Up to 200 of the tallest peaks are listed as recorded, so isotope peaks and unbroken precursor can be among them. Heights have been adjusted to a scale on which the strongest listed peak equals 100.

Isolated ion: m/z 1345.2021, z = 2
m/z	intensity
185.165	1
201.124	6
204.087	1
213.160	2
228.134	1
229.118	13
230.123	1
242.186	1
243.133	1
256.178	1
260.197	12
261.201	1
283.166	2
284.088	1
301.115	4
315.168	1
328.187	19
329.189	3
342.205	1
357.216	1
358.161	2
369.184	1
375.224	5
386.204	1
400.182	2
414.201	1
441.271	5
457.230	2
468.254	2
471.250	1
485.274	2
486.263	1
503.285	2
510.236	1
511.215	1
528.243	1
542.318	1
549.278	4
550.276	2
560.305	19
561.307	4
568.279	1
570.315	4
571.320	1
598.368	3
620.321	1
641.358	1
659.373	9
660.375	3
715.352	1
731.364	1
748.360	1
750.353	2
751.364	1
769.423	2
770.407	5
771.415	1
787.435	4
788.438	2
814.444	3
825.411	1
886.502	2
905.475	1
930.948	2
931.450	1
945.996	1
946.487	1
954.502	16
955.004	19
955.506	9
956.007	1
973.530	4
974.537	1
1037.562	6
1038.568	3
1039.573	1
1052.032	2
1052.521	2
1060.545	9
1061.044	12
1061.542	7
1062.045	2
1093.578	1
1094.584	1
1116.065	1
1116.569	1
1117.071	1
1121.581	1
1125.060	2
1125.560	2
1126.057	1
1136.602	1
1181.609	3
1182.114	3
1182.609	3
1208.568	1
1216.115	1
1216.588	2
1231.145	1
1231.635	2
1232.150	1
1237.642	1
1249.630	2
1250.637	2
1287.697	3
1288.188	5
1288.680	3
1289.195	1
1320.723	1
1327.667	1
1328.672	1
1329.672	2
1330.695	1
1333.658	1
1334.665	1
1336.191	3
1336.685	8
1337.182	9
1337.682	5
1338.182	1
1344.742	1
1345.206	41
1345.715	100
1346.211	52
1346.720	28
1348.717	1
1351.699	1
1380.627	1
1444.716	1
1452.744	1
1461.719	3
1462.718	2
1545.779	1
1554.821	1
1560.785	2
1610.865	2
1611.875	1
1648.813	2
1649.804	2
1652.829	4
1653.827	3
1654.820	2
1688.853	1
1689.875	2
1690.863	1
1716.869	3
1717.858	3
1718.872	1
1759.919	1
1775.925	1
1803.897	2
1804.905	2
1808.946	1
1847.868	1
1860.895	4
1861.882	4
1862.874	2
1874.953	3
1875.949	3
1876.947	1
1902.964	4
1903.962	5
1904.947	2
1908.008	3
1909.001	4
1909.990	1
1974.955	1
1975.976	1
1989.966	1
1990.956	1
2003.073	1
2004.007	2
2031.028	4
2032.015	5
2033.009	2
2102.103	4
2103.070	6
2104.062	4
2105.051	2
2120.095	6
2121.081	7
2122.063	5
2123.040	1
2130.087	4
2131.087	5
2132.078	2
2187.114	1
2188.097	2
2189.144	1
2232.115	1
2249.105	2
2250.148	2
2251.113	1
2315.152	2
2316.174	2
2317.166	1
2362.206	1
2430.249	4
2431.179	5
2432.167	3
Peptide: DLVIEPDVRPGFNTYSVQVGQDLK
Estimated confidence: 99%
Modified residues: none
Chemical formula: C120H189N31O39
Mass error: +5.1 ppm
Share of listed intensity explained: 81%
Order taken from the database: P6-D7, P10-F12, L23-K24
Peak labels:
185.165 internal LV-CO
201.124 a2
213.160 internal LV
228.134 internal VQ
229.118 b2
230.123 b2 13C
242.186 y2-H2O
243.133 internal IE
256.178 internal VR
260.197 y2
261.201 y2 13C
301.115 internal GQD
315.168 internal SVQ
328.187 b3
329.189 b3 13C
342.205 internal VIE
357.216 y3-H2O
375.224 y3
400.182 internal VGQD
414.201 internal GQDL
441.271 b4
485.274 y4-H2O
486.263 y4-NH3
503.285 y4
542.318 a5
560.305 y5
561.307 y5 13C
570.315 b5
571.320 b5 13C
641.358 y6-H2O
659.373 y6
660.375 y6 13C
769.423 y7-H2O
770.407 y7-NH3
771.415 y7-NH3 13C
787.435 y7
788.438 y7 13C
886.502 y8
945.996 y17-NH3 2+
954.502 y17 2+
955.004 y17 2+ 13C
955.506 y17 2+ 13C2
956.007 y17 2+ 13C3
973.530 y9
974.537 y9 13C
1037.562 b9
1038.568 b9 13C
1039.573 b9 13C2
1052.032 y19-NH3 2+
1060.545 y19 2+
1061.044 y19 2+ 13C
1061.542 y19 2+ 13C2
1062.045 y19 2+ 13C3
1116.065 y20-H2O 2+
1116.569 y20-H2O 2+ 13C
1117.071 y20-H2O 2+ 13C2
1125.060 y20 2+
1125.560 y20 2+ 13C
1126.057 y20 2+ 13C2
1136.602 y10
1181.609 y21 2+
1182.114 y21 2+ 13C
1182.609 y21 2+ 13C2
1231.145 y22 2+
1237.642 y11
1287.697 y23 2+
1288.188 y23 2+ 13C
1288.680 y23 2+ 13C2
1336.191 precursor-H2O 2+
1336.685 precursor-NH3 2+
1337.182 precursor-NH3 2+ 13C
1337.682 precursor-NH3 2+ 13C2
1338.182 precursor-NH3 2+ 13C3
1345.206 precursor 2+
1345.715 precursor 2+ 13C
1346.211 precursor 2+ 13C2
1346.720 precursor 2+ 13C3
1351.699 y12
1452.744 b13
1652.829 y15
1653.827 y15 13C
1654.820 y15 13C2
1716.869 b15
1717.858 b15 13C
1718.872 b15 13C2
1803.897 b16
1804.905 b16 13C
1808.946 y16
1902.964 b17
1903.962 b17 13C
1908.008 y17
1909.001 y17 13C
1909.990 y17 13C2
2031.028 b18
2032.015 b18 13C
2033.009 b18 13C2
2102.103 a19
2103.070 y19-NH3
2104.062 y19-NH3 13C
2105.051 y19-NH3 13C2
2120.095 y19
2121.081 y19 13C
2130.087 b19
2131.087 b19 13C
2132.078 b19 13C2
2187.114 b20
2232.115 y20-NH3
2249.105 y20
2315.152 b21
2316.174 b21 13C
2317.166 b21 13C2
2362.206 y21

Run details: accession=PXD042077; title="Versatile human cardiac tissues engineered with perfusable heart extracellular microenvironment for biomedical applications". Sample source (organism): Sus scrofa domesticus. Conditions of this sample: material: decellularized heart extracellular matrix hydrogel. For digestion, trypsin was used. These are HCD spectra acquired on Q Exactive HF.